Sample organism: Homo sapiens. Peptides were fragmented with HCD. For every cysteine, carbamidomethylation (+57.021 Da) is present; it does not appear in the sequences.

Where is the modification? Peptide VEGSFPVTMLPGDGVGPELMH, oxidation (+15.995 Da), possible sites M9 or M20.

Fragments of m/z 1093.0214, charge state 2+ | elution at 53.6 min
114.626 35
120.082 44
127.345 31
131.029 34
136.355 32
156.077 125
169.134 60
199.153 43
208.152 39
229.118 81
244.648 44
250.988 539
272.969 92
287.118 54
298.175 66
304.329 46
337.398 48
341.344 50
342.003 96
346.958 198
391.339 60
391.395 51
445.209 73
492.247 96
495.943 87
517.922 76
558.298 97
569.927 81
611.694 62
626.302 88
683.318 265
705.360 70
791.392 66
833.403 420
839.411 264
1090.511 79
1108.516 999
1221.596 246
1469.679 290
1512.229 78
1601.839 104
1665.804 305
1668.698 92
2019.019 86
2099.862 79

VEGSFPVTM[Oxidation]LPGDGVGPELMH, with M9 as the site. The ion evidence from y6 at 683.318, y8 at 839.411 and y11 at 1108.516 matches a modified M9 and not a modification on M20.

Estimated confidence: very high
Annotation:
120.082,F immonium
156.077,y1
229.118,b2
287.118,y2
298.175,internal PVT
445.209,internal PVTM[Oxidation]
558.298,internal PVTM[Oxidation]L
626.302,y5
683.318,y6
833.403,y16++
839.411,y8
1090.511,y11-H2O
1108.516,y11
1221.596,y12
1469.679,y14
1665.804,y16